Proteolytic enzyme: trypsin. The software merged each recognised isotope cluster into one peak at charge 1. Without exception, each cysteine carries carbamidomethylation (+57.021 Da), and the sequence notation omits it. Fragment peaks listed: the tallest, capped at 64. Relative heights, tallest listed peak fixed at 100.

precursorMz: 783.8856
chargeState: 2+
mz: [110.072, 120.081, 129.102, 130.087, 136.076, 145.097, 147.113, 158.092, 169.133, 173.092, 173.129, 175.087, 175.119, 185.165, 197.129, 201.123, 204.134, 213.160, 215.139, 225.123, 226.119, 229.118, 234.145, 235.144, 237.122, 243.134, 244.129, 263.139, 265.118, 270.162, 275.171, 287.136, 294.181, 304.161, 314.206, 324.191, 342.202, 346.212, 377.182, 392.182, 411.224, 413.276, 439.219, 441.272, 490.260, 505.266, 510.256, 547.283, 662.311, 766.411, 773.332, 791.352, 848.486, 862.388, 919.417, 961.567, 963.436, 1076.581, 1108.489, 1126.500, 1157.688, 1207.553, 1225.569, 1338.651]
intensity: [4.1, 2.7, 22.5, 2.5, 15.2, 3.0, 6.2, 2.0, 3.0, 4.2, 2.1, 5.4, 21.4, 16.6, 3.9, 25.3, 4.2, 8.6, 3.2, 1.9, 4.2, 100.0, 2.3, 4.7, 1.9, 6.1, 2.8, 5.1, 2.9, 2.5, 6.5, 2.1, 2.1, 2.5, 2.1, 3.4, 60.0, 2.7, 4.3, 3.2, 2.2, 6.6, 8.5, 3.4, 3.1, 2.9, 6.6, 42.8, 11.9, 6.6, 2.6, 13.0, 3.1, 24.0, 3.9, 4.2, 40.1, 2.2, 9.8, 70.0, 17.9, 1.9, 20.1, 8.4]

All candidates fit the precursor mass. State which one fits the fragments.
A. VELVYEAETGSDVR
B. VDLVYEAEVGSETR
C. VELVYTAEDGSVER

C, sequence VELVYTAEDGSVER. Looking at matched b and y ions, we get 8 for A, 1 for B and 14 for C.

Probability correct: 99%
Annotated peaks: [(229.12, "b(2)"), (1126.50, "y(10)"), (342.20, "b(3)"), (547.28, "y(5)"), (963.44, "y(9)"), (201.12, "a(2)"), (862.39, "y(8)"), (175.12, "y(1)"), (1225.57, "y(11)"), (185.17, "int(LV-CO)"), (136.08, "Imm-Y"), (791.35, "y(7)"), (662.31, "y(6)"), (1108.49, "y(10)-H2O"), (213.16, "int(LV)"), (1338.65, "y(12)"), (413.28, "a(4)"), (243.13, "int(EL)"), (263.14, "int(VY)"), (235.14, "int(VY-CO)"), (226.12, "int(GSV-H2O)"), (173.09, "int(TA)"), (441.27, "b(4)"), (324.19, "b(3)-H2O"), (215.14, "int(EL-CO)"), (490.26, "y(4)"), (145.10, "int(TA-CO)"), (265.12, "int(YT)"), (505.27, "int(ELVY)"), (244.13, "int(GSV)"), (304.16, "y(2)"), (287.14, "y(2)-NH3"), (314.21, "a(3)"), (158.09, "y(1)-NH3"), (237.12, "int(YT-CO)"), (225.12, "int(EL-H2O)"), (1207.55, "y(11)-H2O")]